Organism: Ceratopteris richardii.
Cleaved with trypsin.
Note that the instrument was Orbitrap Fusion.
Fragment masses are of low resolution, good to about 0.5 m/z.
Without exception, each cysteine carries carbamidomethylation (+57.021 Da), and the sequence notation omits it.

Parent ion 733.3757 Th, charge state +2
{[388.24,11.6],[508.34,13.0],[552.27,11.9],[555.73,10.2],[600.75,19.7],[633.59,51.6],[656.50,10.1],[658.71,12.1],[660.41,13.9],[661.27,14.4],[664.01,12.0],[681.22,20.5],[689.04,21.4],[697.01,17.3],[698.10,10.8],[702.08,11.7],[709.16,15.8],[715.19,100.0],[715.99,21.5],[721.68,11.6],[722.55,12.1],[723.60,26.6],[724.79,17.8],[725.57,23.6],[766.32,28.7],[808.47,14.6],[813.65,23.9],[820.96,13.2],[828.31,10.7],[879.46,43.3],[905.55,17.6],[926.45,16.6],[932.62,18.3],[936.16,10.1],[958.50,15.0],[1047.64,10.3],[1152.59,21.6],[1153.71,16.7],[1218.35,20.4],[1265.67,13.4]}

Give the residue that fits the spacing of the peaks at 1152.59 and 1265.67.
gap=113.08; residue=leucine or isoleucine (L/I); residue mass=113.08

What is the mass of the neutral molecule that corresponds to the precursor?
1464.737 Da, calculated as (m/z − 1.00728) × 2.

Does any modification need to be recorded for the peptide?
No, nothing to report.

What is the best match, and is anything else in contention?
AELGDTLEEFLTK (secure)

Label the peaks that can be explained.
  508.34 y4
  766.32 y6
  879.46 y7
  1152.59 y10
  1265.67 y11
  633.59 y11^2
  958.50 b9
  1153.71 y10 M+1